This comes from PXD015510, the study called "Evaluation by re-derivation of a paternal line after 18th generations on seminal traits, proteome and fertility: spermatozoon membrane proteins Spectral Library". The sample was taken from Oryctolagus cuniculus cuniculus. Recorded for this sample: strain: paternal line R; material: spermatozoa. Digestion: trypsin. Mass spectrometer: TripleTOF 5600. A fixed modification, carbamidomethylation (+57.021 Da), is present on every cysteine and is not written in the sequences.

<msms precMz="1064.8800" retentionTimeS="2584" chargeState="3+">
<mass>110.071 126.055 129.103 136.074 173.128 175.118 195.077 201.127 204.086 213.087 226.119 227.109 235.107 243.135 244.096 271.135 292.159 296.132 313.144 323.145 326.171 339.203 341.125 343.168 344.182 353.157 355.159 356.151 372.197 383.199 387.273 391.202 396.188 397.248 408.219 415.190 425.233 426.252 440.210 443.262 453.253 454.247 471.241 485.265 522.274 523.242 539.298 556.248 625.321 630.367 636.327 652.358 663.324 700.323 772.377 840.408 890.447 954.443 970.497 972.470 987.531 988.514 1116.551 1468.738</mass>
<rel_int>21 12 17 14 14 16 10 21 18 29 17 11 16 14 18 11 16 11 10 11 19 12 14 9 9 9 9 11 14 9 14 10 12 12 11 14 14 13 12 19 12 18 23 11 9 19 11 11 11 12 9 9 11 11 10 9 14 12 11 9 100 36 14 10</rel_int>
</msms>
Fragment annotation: y1 at 175.12 | y3 at 387.27 | y6 at 630.37 | y9 at 987.53 | y10 at 1116.55 | b2 at 201.13 | y4-NH3 at 485.27 | y4-NH3(2+) at 243.14 | y9-NH3 at 970.50 | y13-H2O at 1468.74 | b4-NH3 at 355.16 | b5-H2O at 453.25 | a2 at 173.13 | int(GAD) at 244.10 | int(PDI) at 326.17 | immonium Y at 136.07
Best candidate: SLGNVINPDIVINGGQDQNKEPPYGADVLR
Match confidence: toss-up, 60%